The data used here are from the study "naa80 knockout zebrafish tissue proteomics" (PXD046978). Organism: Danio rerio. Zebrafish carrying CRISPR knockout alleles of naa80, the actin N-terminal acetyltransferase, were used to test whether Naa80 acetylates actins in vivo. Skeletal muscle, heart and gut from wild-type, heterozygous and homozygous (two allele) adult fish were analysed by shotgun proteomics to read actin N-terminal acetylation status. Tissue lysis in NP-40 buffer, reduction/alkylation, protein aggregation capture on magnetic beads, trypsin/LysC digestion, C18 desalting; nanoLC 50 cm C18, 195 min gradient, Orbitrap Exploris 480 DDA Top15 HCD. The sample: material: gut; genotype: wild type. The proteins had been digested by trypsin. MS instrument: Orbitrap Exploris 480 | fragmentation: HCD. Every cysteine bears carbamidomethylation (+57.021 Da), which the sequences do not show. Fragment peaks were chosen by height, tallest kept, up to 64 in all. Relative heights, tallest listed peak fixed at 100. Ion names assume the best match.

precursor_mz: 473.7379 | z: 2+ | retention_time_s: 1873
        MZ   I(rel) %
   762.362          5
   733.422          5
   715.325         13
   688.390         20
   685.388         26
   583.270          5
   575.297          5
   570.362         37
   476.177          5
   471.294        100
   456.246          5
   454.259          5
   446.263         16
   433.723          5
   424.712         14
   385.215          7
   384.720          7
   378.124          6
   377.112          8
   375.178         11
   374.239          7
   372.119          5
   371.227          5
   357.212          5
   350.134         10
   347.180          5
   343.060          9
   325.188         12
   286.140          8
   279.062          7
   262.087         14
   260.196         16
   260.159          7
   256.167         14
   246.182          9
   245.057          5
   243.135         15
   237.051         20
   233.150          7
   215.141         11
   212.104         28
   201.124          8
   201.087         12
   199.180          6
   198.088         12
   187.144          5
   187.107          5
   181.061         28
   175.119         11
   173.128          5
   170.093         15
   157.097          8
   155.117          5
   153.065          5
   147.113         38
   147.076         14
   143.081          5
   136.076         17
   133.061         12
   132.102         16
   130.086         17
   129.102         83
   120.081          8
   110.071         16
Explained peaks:
- y1 +K, 147.113
- y2 +I, 260.196
- y3 +N, 374.239
- y4 +P, 471.294
- y5 +V, 570.362
- y6 +D, 685.388
- b2 +NM(+15.99), 262.087
- b3 +D, 377.112
- b4 +V, 476.177
- y1-H2O, 129.102
- y1-NH3, 130.086
- y3-NH3, 357.212
- y4-NH3, 454.259
- b2-CH4SO, 198.088
- b2-NH3, 245.057
- internal PNI, 325.188
Peptide: NM(+15.99)DVPNIK
Match probability: 0.99
Close rivals: none close
Molecular formula: C39H67N11O14S | Theoretical neutral mass: 945.4590 Da | Observed mass: 945.461 Da | Order taken from the database: N1-M2